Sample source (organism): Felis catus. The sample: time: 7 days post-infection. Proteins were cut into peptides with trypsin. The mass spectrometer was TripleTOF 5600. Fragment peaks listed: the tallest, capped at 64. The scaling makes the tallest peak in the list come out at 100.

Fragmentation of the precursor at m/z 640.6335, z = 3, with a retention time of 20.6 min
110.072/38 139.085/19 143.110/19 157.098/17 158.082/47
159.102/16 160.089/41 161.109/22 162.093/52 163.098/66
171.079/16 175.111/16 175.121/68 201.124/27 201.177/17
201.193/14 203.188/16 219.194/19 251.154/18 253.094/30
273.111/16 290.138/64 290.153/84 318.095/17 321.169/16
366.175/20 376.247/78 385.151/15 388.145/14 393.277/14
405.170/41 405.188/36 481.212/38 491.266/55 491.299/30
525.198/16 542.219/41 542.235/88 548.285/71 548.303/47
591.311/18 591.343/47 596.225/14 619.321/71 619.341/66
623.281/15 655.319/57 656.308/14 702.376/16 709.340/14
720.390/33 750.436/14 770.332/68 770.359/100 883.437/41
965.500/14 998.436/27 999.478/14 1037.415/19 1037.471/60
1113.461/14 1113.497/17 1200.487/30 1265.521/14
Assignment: [iTRAQ8plex]-ADGATSDDLDLHDDR, near certain, 99%
Elemental formula: C70[13C]7H122N23[15N]O33
Error: -1.3 ppm
Matched intensity: 42%
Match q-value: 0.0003
Source protein: Tight junction protein 1 (TJP1, A0ABI7WLL3)
Location: 1031-1045
Protein's organism: Felis catus
Measured neutral mass: 1918.879 Da
Residues the ladder does not order: D2-G3
Fragment annotation:
110.072 imm H
175.121 y1
290.153 y2
318.095 internal-SDD
376.247 b1
388.145 y3-NH3
405.170 y3
525.198 y4-NH3
542.235 y4
548.303 b3
591.343 a4
619.341 b4
655.319 y5
702.376 b5-H2O
720.390 b5
770.332 y6
883.437 y7
998.436 y8
1037.471 b8
1113.497 y9